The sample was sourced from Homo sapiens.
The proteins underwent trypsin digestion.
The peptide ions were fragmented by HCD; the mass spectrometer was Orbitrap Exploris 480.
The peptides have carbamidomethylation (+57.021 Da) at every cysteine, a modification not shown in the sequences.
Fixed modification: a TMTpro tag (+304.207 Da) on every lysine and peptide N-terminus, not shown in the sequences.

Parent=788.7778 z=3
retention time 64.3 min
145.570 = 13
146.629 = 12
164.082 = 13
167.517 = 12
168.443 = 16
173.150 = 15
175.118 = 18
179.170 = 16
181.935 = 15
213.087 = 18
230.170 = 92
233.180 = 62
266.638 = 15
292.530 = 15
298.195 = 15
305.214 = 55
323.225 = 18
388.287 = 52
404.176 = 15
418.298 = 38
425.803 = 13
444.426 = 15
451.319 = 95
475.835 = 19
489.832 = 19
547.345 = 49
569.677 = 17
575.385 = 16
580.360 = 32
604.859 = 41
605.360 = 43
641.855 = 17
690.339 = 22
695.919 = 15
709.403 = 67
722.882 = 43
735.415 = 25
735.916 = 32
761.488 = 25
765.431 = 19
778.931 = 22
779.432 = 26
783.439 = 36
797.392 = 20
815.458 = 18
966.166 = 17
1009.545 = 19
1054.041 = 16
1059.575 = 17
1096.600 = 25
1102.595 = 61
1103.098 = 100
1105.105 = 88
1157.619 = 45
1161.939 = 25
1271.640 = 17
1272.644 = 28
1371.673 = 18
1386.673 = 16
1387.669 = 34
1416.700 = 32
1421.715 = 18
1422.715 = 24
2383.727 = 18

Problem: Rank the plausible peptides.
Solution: LKQN(deam)DFNSVEEK [0.99]

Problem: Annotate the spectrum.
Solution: 305.214 cleaved tag | 418.298 b1 | 425.803 b2²⁺ | 451.319 y1 | 489.832 b3²⁺ | 547.345 b4²⁺ | 580.360 y2 | 604.859 b5²⁺ | 605.360 b5²⁺ M+1 | 709.403 y3 | 735.415 b7²⁺ | 735.916 b7²⁺ M+1 | 778.931 b8²⁺ | 779.432 b8²⁺ M+1 | 1009.545 y6 | 1271.640 y8 | 1386.673 y9